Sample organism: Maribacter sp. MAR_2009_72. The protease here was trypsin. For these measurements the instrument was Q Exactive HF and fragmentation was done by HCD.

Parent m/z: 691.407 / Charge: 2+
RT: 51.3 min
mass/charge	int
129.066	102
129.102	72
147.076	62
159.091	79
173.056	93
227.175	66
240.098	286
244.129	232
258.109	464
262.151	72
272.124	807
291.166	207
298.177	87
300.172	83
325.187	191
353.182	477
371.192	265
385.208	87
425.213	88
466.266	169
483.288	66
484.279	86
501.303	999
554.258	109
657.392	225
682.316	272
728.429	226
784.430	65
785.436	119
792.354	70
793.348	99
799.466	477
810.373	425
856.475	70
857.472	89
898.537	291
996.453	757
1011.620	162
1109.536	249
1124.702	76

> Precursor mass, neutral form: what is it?
Neutral mass = 2 × (m/z − 1.00728) = 1380.799 Da.

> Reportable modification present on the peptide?
Modifications to report: none.

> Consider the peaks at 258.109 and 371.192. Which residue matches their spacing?
Spacing 113.083 -> leucine or isoleucine (L/I), residue mass 113.084.

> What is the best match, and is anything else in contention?
EQILVAAGVPISGK
Posterior probability: 99%

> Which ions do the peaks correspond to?
129.066 is int. AG, 129.102 is y_1-H2O, 227.175 is int. IL, 240.098 is b_2-H2O, 258.109 is b_2, 291.166 is y_3, 298.177 is int. PIS, 325.187 is int. AGVP, 353.182 is b_3-H2O, 371.192 is b_3, 466.266 is b_4-H2O, 483.288 is y_5-H2O, 484.279 is b_4, 501.303 is y_5, 657.392 is y_7, 728.429 is y_8, 799.466 is y_9, 898.537 is y_10, 1011.620 is y_11, 1124.702 is y_12

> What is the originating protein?
Biotin carboxylase (SAMN05192540_1047, A0A1H4KRU4, Maribacter dokdonensis), residues 311 to 324 (shared; other genes: 1).

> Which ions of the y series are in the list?
y3, y5, y7, y8, y9, y10, y11 and y12.

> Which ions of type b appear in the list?
b2, b3 and b4.

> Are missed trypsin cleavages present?
There are none.